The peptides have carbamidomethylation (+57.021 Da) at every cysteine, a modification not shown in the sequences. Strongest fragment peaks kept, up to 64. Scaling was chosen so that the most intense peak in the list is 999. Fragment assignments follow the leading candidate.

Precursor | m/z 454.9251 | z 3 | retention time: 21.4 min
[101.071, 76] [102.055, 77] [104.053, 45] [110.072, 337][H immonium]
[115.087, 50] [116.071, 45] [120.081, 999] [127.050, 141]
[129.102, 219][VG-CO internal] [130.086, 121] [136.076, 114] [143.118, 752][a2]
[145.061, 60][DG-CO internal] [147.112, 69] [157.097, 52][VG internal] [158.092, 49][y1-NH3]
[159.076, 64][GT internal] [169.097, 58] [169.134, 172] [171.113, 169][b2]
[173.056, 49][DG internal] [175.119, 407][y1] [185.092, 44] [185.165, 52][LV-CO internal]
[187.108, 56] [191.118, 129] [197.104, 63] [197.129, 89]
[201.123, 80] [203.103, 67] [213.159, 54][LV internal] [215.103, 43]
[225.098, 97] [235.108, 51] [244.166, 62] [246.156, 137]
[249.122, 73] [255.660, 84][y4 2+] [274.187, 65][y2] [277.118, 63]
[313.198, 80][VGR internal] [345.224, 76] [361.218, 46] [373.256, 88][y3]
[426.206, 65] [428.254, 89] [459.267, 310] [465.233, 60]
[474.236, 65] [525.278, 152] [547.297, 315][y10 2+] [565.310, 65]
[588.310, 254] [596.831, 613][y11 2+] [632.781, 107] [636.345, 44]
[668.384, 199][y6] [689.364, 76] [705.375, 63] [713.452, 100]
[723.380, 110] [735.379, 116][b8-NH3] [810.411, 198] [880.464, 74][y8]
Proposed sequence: GLVGRPDGTHVVR
Certainty: high
PTMs: none
Theoretical neutral mass: 1361.7528 Da
Precursor mass error: +0.5 ppm
Cleavages seen: 8 of 12
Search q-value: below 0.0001
Protein's organism: Myxococcus xanthus
Precursor neutral mass: 1361.753 Da
Apparently also in the isolation window: VDDSHSSAGFSVR, 3+, precursor 455.21. Ions: b2 (215.10), y3 (361.22), y5 (565.31), y6 (636.35), y7 (723.38), y8 (810.41)

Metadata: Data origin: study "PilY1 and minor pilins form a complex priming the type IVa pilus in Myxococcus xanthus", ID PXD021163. The sample was taken from Myxococcus xanthus DK 1622. Experimental condition: strain: DK1622 derivative. The sample was digested using trypsin. The mass spectrometer used for acquisition was Q Exactive.